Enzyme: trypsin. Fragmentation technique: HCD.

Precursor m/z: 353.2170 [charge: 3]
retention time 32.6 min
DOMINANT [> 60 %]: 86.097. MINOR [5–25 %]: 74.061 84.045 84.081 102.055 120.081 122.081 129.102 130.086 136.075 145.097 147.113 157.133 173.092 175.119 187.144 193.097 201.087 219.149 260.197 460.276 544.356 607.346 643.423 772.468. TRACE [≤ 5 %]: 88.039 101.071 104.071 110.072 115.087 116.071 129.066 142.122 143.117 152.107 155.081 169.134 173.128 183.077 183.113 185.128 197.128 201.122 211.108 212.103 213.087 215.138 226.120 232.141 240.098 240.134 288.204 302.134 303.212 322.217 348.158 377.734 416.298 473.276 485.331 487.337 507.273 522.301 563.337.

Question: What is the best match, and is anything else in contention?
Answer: LTAEVGALKR (prob. 99%)

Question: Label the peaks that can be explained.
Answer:
| m/z | ion |
|---|---|
| 74.061 | imm T |
| 84.045 | imm E-H2O |
| 84.081 | imm K-NH3 |
| 86.097 | imm L/I |
| 102.055 | imm E |
| 175.119 | y1 |
| 187.144 | a2 |
| 197.128 | b2-H2O |
| 215.138 | b2 |
| 302.134 | internal TAE |
| 303.212 | y2 |
| 322.217 | y6^2 |
| 377.734 | y7-H2O^2 |
| 416.298 | y3 |
| 487.337 | y4 |
| 544.356 | y5 |
| 643.423 | y6 |
| 772.468 | y7 |

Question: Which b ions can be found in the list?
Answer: b2.